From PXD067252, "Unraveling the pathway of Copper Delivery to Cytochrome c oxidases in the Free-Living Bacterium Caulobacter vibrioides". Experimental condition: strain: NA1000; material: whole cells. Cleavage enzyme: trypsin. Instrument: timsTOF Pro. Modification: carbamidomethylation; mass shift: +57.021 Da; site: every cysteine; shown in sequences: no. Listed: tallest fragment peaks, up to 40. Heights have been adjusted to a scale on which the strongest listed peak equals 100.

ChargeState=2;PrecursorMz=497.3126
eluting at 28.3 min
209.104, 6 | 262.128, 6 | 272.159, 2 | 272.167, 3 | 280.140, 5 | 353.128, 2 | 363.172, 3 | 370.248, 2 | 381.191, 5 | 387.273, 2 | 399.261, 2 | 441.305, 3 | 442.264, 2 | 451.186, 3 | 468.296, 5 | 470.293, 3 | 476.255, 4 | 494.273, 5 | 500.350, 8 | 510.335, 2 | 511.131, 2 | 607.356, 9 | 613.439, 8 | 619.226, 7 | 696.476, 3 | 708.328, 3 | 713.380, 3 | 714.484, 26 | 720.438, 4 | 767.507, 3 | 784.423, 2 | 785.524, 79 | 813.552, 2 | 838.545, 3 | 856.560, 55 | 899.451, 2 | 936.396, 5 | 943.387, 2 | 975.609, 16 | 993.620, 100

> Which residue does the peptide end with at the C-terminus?
Arginine [R].

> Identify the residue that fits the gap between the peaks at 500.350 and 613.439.
That is a gap of 113.089, so it matches leucine or isoleucine (L/I) (residue mass 113.084).

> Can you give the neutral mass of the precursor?
Mass (neutral) 992.611 Da, computed as (m/z − 1.00728) × 2.

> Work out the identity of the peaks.
b2 at 209.104, b3-H2O at 262.128, b3 at 280.140, b4-H2O at 363.172, y3-NH3 at 370.248, b4 at 381.191, y3 at 387.273, int ATLI at 399.261, int TLII at 441.305, b5-H2O at 476.255, b5 at 494.273, y4 at 500.350, b6 at 607.356, y5 at 613.439, y6-H2O at 696.476, y6 at 714.484, b7 at 720.438, y7-H2O at 767.507, y7 at 785.524, y8-H2O at 838.545, y8 at 856.560, precursor at 993.620

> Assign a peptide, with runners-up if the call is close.
HAATLIIVR, 99%

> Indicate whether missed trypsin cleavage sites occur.
The peptide contains none.

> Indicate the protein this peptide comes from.
MutT/nudix family phosphohydrolase (CCNA_02541, A0A0H3CA18), residues 29 to 37.

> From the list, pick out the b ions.
b2, b3, b4, b5, b6 and b7.

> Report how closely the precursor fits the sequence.
Theory gives m/z 497.3138; the error is then -2.5 ppm.